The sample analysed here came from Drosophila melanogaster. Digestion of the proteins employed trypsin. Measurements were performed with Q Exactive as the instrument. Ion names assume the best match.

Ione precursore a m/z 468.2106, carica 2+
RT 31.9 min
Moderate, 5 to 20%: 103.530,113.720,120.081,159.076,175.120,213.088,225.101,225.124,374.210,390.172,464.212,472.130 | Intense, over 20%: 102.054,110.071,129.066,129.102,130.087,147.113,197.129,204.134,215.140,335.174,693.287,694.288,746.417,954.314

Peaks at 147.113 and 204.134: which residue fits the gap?
A gap of 57.021 fits glycine (G), residue mass 57.021.

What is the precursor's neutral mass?
The neutral mass is 934.407 Da, from (m/z − 1.00728) × 2.

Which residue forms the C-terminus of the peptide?
Lysine (K).

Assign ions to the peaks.
y1 147.113
y2 204.134
y3 335.174
y4 464.212
y6 693.287
y1-H2O 129.102
y1-NH3 130.087
b2-H2O 225.124
a1 102.054
a2 215.140

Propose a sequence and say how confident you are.
EINDEMGK
Conf.: 0.99

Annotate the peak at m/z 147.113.
m/z 147.113 is identified as y1, representing the last residue (K), charge 1+.

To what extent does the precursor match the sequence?
The calculated m/z equals 468.2106; accordingly, the error equals +0.1 ppm.